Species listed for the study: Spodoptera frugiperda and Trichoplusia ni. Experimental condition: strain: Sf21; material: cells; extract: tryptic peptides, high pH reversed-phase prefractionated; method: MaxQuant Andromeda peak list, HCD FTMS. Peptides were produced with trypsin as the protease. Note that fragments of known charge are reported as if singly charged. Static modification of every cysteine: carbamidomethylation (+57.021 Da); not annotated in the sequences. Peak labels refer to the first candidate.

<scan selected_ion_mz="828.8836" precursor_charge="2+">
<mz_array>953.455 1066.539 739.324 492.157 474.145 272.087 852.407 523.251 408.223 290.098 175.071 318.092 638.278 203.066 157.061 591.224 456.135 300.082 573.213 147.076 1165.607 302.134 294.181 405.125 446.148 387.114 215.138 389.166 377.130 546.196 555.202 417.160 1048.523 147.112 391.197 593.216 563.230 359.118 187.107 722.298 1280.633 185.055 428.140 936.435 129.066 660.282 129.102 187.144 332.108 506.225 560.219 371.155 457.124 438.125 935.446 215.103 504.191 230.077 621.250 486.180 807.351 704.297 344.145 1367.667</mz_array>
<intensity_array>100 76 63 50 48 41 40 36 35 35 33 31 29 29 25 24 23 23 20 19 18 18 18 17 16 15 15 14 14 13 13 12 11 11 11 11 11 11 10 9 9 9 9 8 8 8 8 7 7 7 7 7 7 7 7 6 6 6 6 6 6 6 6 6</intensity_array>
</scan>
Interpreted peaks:
y1-H2O	129.102
a2	147.076
y1	147.112
b2-H2O	157.061
b2	175.071
int(SD-H2O)	185.055
int(DV-CO)	187.107
int(IT-CO)	187.144
int(SD)	203.066
int(DV)	215.103
int(IT)	215.138
int(DN)	230.077
b3-H2O	272.087
b3	290.098
y2	294.181
int(DSD-H2O)	300.082
int(SDV)	302.134
int(DSD)	318.092
int(TDD)	332.108
b4-H2O	359.118
b4	377.130
y3-NH3	391.197
int(SDSD)	405.125
y3	408.223
int(DSDV)	417.160
int(TDDN)	446.148
b5-H2O	474.145
b5	492.157
y4-NH3	506.225
y4	523.251
a6	563.230
b6-H2O	573.213
b6	591.224
y5-NH3	621.250
y5	638.278
y6-NH3	722.298
y6	739.324
y7	852.407
y8-H2O	935.446
y8-NH3	936.435
y8	953.455
y9-H2O	1048.523
y9	1066.539
y10	1165.607
y11	1280.633
y12	1367.667
Call: SSDSDVITLTDDNFK [99%]
PTMs: none
Chemical formula: C69H109N17O30
Precursor error: +0.0 ppm
Share of listed intensity explained: 86%
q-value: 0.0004
Precursor neutral mass: 1655.753 Da